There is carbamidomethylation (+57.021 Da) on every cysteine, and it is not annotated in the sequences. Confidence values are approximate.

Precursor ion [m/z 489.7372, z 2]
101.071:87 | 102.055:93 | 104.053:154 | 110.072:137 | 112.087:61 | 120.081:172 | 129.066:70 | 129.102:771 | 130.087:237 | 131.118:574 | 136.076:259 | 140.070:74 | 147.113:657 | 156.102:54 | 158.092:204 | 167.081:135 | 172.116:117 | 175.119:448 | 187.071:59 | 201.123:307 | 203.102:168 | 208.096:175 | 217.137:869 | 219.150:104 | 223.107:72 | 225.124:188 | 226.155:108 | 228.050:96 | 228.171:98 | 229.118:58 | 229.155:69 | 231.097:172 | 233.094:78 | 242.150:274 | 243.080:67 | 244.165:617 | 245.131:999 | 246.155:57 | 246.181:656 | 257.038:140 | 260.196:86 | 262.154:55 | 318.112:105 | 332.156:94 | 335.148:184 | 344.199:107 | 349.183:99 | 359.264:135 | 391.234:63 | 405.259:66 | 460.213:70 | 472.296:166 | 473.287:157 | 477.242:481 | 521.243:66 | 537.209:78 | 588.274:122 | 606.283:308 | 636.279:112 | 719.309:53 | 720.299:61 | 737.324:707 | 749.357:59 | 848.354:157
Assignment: LQMEGASSR, probability 99%
PTMs: none
Precursor error: -0.2 ppm
Matched intensity: 29%
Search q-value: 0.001
Source protein: Mitochondrial fission process protein 1 (bs13c01.y1, Q9VX02)
Taxon: Drosophila melanogaster
Order not fixed by the main ion series: L1-Q2, G5-A6
Peak identities: Imm-Q = 101.07, Imm-E = 102.06, Imm-M = 104.05, Imm-R-NH3 = 112.09, y1-NH3 = 158.09, y1 = 175.12, b2-NH3 = 225.12, b2 = 242.15, y2 = 262.15, internal MEG = 318.11, y3-NH3 = 332.16, y3 = 349.18, y5-NH3 = 460.21, y5 = 477.24, y6-H2O = 588.27, y6 = 606.28, y7-H2O = 719.31, y7-NH3 = 720.30, y7 = 737.32, y8-NH3 = 848.35

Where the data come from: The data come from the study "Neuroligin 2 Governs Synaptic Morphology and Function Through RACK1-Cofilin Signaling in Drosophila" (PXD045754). This one is from Drosophila melanogaster. The protease used was trypsin. These are HCD spectra acquired on Q Exactive.